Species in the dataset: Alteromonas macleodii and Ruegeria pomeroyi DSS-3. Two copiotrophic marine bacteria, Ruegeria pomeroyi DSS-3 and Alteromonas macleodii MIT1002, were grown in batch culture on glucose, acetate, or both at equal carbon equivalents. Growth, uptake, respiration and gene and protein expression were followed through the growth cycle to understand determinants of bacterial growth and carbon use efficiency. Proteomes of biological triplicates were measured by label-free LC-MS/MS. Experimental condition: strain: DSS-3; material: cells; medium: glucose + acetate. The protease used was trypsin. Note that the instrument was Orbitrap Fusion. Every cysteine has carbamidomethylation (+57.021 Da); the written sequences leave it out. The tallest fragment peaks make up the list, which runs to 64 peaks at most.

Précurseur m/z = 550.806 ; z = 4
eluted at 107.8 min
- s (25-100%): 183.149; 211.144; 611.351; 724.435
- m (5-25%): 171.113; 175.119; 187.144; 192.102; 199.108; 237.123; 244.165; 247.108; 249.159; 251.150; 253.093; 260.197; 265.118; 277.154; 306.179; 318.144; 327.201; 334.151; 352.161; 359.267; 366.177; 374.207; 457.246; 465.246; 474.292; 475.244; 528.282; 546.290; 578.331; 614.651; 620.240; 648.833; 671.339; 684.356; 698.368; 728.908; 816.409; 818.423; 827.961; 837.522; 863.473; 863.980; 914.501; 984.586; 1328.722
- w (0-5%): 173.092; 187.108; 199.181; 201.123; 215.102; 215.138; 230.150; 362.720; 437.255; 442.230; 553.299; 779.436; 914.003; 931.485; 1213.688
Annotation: 260.197: y2; 359.267: y3; 474.292: y4; 611.351: y5; 306.179: y5^2; 724.435: y6; 362.720: y6^2; 837.522: y7; 984.586: y8; 1213.688: y10; 1328.722: y11; 728.908: y12^2; 779.436: y13^2; 827.961: y14^2; 863.473: y15^2; 914.003: y16^2; 211.144: b2; 374.207: b3; 546.290: b5; 614.651: b16^3; 457.246: b4-H2O; 528.282: b5-H2O; 183.149: a2; 171.113: int. PT-CO; 173.092: int. TA; 187.108: int. DV-CO; 199.108: int. PT; 215.102: int. DV; 230.150: int. TK; 237.123: int. YT-CO; 247.108: int. YT-H2O; 249.159: int. IY-CO; 251.150: int. LH; 253.093: int. HD; 265.118: int. YT; 277.154: int. IY; 327.201: int. PTK; 352.161: int. HDV; 366.177: int. LHD; 442.230: int. PTKD; 465.246: int. LHDV; 671.339: int. PTKDTQ; 863.980: y15^2 isotope; 914.501: y16^2 isotope
Top hit: PIYTAPTKDTQFILHDVLK 99%
Elemental formula: C103H162N24O29
Monoisotopic mass: 2199.1940 Da
Share of listed intensity explained: 80%
Cleavages seen: 15 of 18
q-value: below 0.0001
Protein's organism: Ruegeria pomeroyi
Measured neutral mass: 2199.195 Da
Order not fixed by the main ion series: P1-I2, T10-Q11, L18-K19